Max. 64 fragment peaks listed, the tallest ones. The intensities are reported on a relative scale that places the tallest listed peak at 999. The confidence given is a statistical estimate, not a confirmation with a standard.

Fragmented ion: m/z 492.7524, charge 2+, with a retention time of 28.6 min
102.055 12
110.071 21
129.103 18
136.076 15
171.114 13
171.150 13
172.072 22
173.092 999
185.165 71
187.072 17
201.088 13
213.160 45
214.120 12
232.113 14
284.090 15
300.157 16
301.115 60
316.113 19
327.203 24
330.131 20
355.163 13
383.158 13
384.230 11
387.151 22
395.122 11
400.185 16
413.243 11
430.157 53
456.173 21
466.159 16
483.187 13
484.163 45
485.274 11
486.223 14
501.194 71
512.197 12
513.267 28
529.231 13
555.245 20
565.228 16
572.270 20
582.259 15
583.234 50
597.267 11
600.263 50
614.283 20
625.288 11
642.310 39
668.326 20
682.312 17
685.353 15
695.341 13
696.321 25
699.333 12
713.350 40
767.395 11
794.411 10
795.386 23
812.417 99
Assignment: IVNGEEAVPG (prob. 0.99)
Modifications: none
Chemical formula: C42H69N11O16
Theoretical neutral mass: 983.4924 Da
Bonds covered: 6 of 9
Protein: Chymotrypsinogen A (P00766)
Taxon: Bos taurus
Order not shown by the fragments: I1-V2, G4-E5, P9-G10
Explained peaks:
E immonium 102.055
internal-AV 171.114
internal-NG 172.072
y2 173.092
a2 185.165
internal-GE 187.072
internal-EA 201.088
b2 213.160
internal-VN 214.120
internal-EAV 300.157
internal-NGE 301.115
internal-GEE 316.113
b3 327.203
internal-EEA 330.131
internal-GEEA 387.151
internal-VNGE 400.185
internal-NGEE 430.157
a5 485.274
b5 513.267
b6-NH3 625.288
b6 642.310
a7 685.353
b7-H2O 695.341
b7-NH3 696.321
b7 713.350
b8-H2O 794.411
b8-NH3 795.386
b8 812.417

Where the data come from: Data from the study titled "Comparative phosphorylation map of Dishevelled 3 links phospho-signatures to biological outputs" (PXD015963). This one is from Homo sapiens. Sample details: strain: HEK293T; material: cells, anti-FLAG immunoprecipitate (DVL3 gel band); genotype: FLAG-DVL3 overexpression; treatment: PKCδ co-expression; extract: unenriched digest. The peptides result from digestion with trypsin. The fragmentation method was HCD, and the measurements were made on LTQ Orbitrap Elite.